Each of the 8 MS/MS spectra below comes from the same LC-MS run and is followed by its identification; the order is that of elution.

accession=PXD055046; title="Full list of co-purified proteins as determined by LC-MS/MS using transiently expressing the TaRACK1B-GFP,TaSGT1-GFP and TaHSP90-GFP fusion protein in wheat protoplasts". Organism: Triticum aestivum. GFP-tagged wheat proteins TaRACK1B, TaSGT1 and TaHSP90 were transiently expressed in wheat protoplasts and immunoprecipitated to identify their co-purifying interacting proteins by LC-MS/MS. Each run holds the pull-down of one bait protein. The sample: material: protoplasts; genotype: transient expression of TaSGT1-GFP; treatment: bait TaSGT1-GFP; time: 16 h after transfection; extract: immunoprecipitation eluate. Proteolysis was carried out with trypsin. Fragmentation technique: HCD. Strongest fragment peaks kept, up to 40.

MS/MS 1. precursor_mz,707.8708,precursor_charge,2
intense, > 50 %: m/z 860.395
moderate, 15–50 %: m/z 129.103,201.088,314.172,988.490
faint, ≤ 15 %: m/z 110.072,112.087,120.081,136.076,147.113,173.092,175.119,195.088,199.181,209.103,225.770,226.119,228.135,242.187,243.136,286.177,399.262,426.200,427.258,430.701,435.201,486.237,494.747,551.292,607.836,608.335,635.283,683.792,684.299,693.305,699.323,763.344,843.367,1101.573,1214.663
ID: AELLKPQAEMER
Confidence: confident
Precursor error: -1.1 ppm; Residues the ladder does not order: A1-E2, A8-E9, M10-E11
Fragment assignments: y7 at 860.395, b3 at 314.172, b2 at 201.088, y8 at 988.490, internal LK at 242.187, y1 at 175.119, y8++ at 494.747, y9 at 1101.573, a2 at 173.092, y7++ at 430.701, y6 at 763.344, y5 at 635.283, y3 at 435.201, a3 at 286.177, y7-NH3 at 843.367, y10 at 1214.663, b4 at 427.258, internal PQ at 226.119, a4 at 399.262, y10++ isotope at 608.335, y9++ at 551.292, y10++ at 607.836, internal PQAE at 426.200, y8-NH3++ at 486.237, internal EL at 243.136, R-NH3 immonium at 112.087

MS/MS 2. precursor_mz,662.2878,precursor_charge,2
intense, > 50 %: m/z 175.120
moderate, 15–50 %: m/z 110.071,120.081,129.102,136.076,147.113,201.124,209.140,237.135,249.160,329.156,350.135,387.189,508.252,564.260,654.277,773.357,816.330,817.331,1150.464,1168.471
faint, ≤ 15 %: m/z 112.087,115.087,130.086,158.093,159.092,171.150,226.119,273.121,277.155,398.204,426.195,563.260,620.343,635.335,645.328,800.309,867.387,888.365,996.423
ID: RGDEGWDAFDR
Confidence: probable
Precursor error: -2.2 ppm; Residues the ladder does not order: R1-D3, E4-D7, A8-D10
Fragment assignments: y1 at 175.120, y4 at 508.252, F immonium at 120.081, b7 at 816.330, y10-NH3 at 1150.464, b3 at 329.156, R-NH3 immonium at 112.087, y1-NH3 at 158.093, y2-NH3 at 273.121, W immonium at 159.092

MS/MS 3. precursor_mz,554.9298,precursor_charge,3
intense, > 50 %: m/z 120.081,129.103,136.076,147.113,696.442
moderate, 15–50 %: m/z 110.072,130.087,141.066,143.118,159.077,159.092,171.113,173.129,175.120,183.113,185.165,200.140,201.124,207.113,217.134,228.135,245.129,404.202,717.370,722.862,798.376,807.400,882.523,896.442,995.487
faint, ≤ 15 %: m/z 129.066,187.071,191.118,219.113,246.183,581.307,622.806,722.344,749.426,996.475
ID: ADM(+15.99)NIESHDAVFAVK
Confidence: probable
Precursor error: -2.6 ppm; Residues the ladder does not order: A1-D2, M3-H8, D9-A13
Fragment assignments: F immonium at 120.081, y1 at 147.113, y1-H2O at 129.103, y1-NH3 at 130.087, H immonium at 110.072, a2 at 159.077, y7 at 749.426, b2 at 187.071, y2 at 246.183

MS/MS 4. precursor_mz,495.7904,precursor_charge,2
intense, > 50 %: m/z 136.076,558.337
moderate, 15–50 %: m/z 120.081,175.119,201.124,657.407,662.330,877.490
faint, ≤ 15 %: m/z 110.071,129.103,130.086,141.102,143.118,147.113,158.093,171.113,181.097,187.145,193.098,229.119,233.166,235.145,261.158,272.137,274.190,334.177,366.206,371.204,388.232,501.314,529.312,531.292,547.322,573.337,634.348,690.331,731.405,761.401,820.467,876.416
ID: LGYVGIVNR
Confidence: confident
Precursor error: +0.4 ppm; Residues the ladder does not order: V7-N8
Fragment assignments: Y immonium at 136.076, y5 at 558.337, y6 at 657.407, y8 at 877.490, y1 at 175.119, b3 at 334.177, a2 at 143.118, b2 at 171.113, y3 at 388.232, y7 at 820.467, y2-NH3 at 272.137, y4 at 501.314, y1-NH3 at 158.093, y3-NH3 at 371.204

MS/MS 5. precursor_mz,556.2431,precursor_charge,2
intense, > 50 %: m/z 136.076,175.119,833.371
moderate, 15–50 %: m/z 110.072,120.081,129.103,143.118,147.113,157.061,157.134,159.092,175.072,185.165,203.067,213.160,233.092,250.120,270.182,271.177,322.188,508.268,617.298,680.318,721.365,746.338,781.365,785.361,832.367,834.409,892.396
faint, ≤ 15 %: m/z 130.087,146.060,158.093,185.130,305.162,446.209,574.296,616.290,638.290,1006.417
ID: SDQTGDWFR
Confidence: confident
Precursor error: -1.2 ppm; Residues the ladder does not order: S1-D2, G5-D6
Fragment assignments: y1 at 175.119, y6 at 781.365, y5 at 680.318, F immonium at 120.081, y3 at 508.268, y2 at 322.188, b2 at 203.067, a2 at 175.072, W immonium at 159.092, y7-NH3 at 892.396, y1-NH3 at 158.093, y2-NH3 at 305.162, y7-H2O++ at 446.209

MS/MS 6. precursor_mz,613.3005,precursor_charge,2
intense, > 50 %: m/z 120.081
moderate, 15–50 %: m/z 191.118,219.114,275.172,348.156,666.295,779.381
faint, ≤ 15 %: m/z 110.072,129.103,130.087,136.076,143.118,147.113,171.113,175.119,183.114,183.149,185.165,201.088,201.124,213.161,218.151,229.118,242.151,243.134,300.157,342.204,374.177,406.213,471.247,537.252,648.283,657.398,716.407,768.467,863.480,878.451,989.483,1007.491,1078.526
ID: FAEVLEMMGAK
Confidence: confident
Precursor error: -1.5 ppm; Residues the ladder does not order: none
Fragment assignments: F immonium at 120.081, a2 at 191.118, b2 at 219.114, y7 at 779.381, b3 at 348.156, y6 at 666.295, y3 at 275.172, y4 at 406.213, y5 at 537.252, y8 at 878.451, y9 at 1007.491, y1-H2O at 129.103, y2-NH3 at 201.124, internal AE at 201.088, internal LE at 243.134, y1 at 147.113, y10 at 1078.526, internal AEV at 300.157, internal EV at 229.118, internal LEM at 374.177, internal EVL at 342.204, internal VL at 213.161, y6-H2O at 648.283, y1-NH3 at 130.087, internal VL-CO at 185.165, y2 at 218.151, y9-H2O at 989.483, internal EVLE at 471.247

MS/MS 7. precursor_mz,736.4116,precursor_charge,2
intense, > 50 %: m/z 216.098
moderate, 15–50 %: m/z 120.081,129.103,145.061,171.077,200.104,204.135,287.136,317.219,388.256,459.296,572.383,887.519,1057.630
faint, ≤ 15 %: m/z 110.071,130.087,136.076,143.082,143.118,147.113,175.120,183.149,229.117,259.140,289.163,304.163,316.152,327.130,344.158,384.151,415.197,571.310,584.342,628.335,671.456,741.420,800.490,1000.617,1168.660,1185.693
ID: SGAAQGLSEVLAALGK
Confidence: confident
Precursor error: +3.0 ppm; Residues the ladder does not order: S1-G2
Fragment assignments: b3 at 216.098, y11 at 1057.630, y9 at 887.519, b4 at 287.136, b2 at 145.061, y2 at 204.135, y1-H2O at 129.103, y4 at 388.256, y5 at 459.296, y3 at 317.219, internal AQ at 200.104, y6 at 572.383, y12-NH3 at 1168.660, y7 at 671.456, y8 at 800.490, y10 at 1000.617, y1 at 147.113, a4 at 259.140, y12-H2O++ at 584.342, y1-NH3 at 130.087, y12 at 1185.693, internal EV at 229.117, internal AA at 143.082, internal SEV at 316.152, b5 at 415.197

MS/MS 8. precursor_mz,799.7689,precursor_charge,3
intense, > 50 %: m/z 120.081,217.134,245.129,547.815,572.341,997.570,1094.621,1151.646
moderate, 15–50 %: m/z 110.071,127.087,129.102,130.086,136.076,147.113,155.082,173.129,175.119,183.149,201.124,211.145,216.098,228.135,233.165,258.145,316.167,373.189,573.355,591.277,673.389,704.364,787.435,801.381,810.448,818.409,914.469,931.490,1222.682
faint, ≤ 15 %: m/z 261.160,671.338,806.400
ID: FLDTNINIPFAGPPLNTPSLQK
Confidence: confident
Precursor error: +4.5 ppm; Residues the ladder does not order: F1-L2, D3-N5, P9-F10, P14-L15, P18-Q21
Fragment assignments: y10++ at 547.815, F immonium at 120.081, y9 at 997.570, y10 at 1094.621, internal PF-CO at 217.134, y5 at 572.341, internal PF at 245.129, y11 at 1151.646, b8 at 931.490, internal PFA at 316.167, a2 at 233.165, y1-H2O at 129.102, internal GP-CO at 127.087, y7 at 787.435, y1 at 147.113, b7 at 818.409, y12 at 1222.682, b6 at 704.364, y6 at 673.389, internal GP at 155.082, internal PFAG at 373.189, internal SL at 201.124, internal TN at 216.098, internal SL-CO at 173.129, b8-NH3 at 914.469, internal NI at 228.135, b7-NH3 at 801.381, b5 at 591.277, internal IP at 211.145, internal IP-CO at 183.149, y1-NH3 at 130.086, y2-NH3 at 258.145, b2 at 261.160